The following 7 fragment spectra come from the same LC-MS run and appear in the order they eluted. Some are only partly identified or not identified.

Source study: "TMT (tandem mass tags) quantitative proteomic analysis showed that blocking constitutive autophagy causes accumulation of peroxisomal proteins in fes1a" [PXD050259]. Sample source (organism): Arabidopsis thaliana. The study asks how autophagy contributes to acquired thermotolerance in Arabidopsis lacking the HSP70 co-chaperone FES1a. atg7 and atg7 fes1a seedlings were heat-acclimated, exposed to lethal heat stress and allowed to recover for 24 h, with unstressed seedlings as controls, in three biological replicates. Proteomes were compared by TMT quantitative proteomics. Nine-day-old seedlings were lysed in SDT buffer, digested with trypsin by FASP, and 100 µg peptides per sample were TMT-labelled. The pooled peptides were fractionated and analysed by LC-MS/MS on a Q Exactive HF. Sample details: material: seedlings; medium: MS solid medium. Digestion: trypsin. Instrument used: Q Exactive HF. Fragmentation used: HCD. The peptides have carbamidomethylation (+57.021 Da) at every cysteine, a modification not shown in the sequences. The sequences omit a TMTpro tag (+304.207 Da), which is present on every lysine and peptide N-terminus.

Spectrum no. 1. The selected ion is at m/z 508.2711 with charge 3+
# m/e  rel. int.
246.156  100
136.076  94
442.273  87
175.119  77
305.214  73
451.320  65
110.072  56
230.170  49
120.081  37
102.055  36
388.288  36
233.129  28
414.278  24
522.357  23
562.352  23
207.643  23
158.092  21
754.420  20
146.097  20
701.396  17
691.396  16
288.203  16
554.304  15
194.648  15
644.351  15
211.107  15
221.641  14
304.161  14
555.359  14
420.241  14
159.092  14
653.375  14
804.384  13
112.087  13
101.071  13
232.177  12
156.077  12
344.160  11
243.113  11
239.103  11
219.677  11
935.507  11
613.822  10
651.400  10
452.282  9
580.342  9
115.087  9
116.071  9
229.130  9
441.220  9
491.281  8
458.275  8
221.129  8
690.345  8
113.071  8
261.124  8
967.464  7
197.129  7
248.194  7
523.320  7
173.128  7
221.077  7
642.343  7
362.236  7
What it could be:
- HIYNTVEDAR as its M+1 isotope - 99%
Mods: only the fixed ones
Monoisotopic mass: 1520.7908 Da
Share of listed intensity explained: 47%
Precursor neutral mass: 1521.791 Da (M+1 peak)
Interpreted peaks:
imm E 102.055
imm H 110.072
imm R-NH3 112.087
imm Y 136.076
y1-NH3 158.092
y1 175.119
b1^2+ 221.641
y2-NH3 229.130
y2 246.156
cleaved tag 305.214
y3-NH3 344.160
a1 414.278
b1 442.273
b2 555.359
y6 690.345
y7 804.384

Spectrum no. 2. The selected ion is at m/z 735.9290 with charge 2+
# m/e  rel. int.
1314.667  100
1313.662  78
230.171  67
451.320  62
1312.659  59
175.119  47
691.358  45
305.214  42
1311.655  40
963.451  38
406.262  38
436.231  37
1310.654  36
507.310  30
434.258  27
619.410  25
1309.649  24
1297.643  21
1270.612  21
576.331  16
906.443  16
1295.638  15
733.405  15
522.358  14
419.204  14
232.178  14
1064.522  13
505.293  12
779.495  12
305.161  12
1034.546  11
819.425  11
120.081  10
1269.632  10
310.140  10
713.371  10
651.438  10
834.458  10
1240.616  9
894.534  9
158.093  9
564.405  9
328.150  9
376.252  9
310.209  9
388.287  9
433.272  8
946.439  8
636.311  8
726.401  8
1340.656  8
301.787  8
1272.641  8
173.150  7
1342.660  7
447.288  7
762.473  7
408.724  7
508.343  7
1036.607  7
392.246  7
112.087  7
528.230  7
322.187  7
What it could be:
- EAADQSLK as its M+1 isotope - 99%
Mods: only the fixed ones
Monoisotopic mass: 1468.8383 Da
Share of listed intensity explained: 25%
Precursor neutral mass: 1469.843 Da (M+1 peak)
Interpreted peaks:
cleaved tag 305.214
a1 406.262
b1 434.258
y1 451.320
b2 505.293
y2 564.405
b3 576.331
y3 651.438
b4 691.358
y4-NH3 762.473
y4 779.495
b5 819.425
b6 906.443
y7 1036.607

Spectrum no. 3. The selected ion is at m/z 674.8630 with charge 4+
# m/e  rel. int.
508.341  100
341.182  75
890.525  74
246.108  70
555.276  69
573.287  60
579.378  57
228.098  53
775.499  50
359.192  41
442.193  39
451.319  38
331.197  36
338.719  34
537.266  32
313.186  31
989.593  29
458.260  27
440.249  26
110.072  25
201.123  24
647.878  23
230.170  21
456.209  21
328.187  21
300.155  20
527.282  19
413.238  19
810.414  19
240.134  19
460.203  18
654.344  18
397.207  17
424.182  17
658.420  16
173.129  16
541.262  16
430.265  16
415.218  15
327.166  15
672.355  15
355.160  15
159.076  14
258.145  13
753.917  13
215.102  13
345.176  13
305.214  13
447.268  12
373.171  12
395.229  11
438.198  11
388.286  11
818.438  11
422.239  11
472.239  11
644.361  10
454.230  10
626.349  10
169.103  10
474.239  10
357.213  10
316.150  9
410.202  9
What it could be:
- KLAEEDPDEIHDDEK as its M+1 isotope - 60%
Precursor neutral mass: 2695.423 Da (M+1 peak)
Interpreted peaks:
imm H 110.072
cleaved tag 305.214
y7^3+ 397.207
y1 451.319
y5^2+ 474.239
b6^2+ 647.878
b8^2+ 753.917
y4 810.414
b9^2+ 818.438

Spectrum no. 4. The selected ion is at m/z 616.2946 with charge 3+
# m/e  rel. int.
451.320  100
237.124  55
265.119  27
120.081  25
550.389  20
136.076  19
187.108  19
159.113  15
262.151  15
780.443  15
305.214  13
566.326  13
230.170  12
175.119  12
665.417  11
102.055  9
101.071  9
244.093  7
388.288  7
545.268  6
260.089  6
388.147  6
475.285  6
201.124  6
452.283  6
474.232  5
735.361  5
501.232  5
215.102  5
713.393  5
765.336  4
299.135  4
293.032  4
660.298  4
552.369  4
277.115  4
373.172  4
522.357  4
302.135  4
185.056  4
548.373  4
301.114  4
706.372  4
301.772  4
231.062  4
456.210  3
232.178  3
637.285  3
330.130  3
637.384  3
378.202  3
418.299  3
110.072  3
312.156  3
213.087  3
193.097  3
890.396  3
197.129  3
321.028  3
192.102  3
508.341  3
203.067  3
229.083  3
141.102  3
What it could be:
- FNFNETEDAPDSR as its M+1 isotope - 95%
Mods: only the fixed ones
Monoisotopic mass: 1844.8502 Da
Share of listed intensity explained: 19%
Precursor neutral mass: 1845.862 Da (M+1 peak)
Interpreted peaks:
imm E 102.055
imm F 120.081
y1 175.119
y2 262.151
cleaved tag 305.214
b1 452.283
y4 474.232
y5 545.268
b2 566.326
y6 660.298
b3 713.393

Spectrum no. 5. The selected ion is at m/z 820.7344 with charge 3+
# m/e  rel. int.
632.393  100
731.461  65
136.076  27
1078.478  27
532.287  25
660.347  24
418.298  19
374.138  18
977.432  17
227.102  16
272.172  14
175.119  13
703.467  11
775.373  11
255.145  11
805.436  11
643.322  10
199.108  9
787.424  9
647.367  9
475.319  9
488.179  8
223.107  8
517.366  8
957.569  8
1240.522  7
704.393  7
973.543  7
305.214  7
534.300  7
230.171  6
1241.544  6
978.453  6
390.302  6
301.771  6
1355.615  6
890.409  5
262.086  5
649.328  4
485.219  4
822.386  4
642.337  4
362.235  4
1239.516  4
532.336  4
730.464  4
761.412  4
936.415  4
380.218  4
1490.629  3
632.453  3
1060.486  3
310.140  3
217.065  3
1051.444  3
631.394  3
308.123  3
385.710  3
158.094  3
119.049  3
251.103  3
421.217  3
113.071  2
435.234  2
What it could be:
- LVDVPEM(ox)NYTSDDQPYPR as its M+1 isotope - 98%
Mods: oxidation on M7
Monoisotopic mass: 2458.1647 Da
Share of listed intensity explained: 71%
Precursor neutral mass: 2459.181 Da (M+1 peak)
Interpreted peaks:
imm Y 136.076
y1-NH3 158.094
y1 175.119
internal PE-CO 199.108
internal PE 227.102
y2-NH3 255.145
internal M(ox)N 262.086
y2 272.172
cleaved tag 305.214
internal PEM(ox) 374.138
a1 390.302
b1 418.298
y3 435.234
internal PEM(ox)N 488.179
b2 517.366
y4 532.287
b3 632.393
y5-NH3 643.322
y5 660.347
a4 703.467
b4 731.461
y6 775.373
y8 977.432
y9 1078.478
y10 1241.544

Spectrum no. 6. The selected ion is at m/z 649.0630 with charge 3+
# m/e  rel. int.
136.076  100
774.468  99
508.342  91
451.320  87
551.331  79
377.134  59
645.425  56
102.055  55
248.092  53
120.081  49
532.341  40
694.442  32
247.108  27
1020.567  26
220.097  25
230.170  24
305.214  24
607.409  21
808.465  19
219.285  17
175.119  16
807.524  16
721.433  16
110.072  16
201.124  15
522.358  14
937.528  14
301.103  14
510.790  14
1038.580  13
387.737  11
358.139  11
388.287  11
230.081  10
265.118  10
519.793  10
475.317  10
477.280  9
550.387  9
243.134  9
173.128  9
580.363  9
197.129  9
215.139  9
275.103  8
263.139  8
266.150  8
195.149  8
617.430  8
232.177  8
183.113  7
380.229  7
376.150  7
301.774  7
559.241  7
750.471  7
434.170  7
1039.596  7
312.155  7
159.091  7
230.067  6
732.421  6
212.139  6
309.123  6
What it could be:
- GLGLEYTVISVGK as its M+1 isotope - 99%
Mods: only the fixed ones
Monoisotopic mass: 1943.1589 Da
Share of listed intensity explained: 55%
Precursor neutral mass: 1944.167 Da (M+1 peak)
Interpreted peaks:
imm E 102.055
imm Y 136.076
internal TV-CO 173.128
internal TV-H2O 183.113
internal TV 201.124
internal LE-CO 215.139
internal LE 243.134
internal YT-H2O 247.108
internal YT 265.118
cleaved tag 305.214
y1 451.320
b2 475.317
y2 508.342
b3 532.341
y3 607.409
a4 617.430
b4 645.425
y4 694.442
b5 774.468
y5 807.524
b6 937.528
b7-H2O 1020.567
b7 1038.580

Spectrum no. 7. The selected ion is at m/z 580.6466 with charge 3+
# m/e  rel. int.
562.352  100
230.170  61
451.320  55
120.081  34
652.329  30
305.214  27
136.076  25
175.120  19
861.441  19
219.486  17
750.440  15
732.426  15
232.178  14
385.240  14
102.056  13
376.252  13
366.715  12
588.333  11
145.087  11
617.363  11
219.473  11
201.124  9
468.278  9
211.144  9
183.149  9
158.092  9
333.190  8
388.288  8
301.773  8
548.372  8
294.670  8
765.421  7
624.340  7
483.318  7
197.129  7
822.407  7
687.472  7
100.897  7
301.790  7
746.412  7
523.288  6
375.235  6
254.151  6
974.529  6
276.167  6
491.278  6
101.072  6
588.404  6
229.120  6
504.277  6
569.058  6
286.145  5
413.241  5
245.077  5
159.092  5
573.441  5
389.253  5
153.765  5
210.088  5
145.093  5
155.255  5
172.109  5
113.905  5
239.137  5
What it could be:
- AM(ox)ELIDELEVTR as its M+1 isotope - 99%
Mods: oxidation on M2
Monoisotopic mass: 1737.9143 Da
Share of listed intensity explained: 25%
Precursor neutral mass: 1738.918 Da (M+1 peak)
Interpreted peaks:
imm E 102.056
y1-NH3 158.092
y1 175.120
y2 276.167
cleaved tag 305.214
y3 375.235
b1 376.252
y4 504.277
b2 523.288
b3-CH4SO 588.333
y5 617.363
a3 624.340
b3 652.329
y6 746.412
b4 765.421
y7 861.441
y8 974.529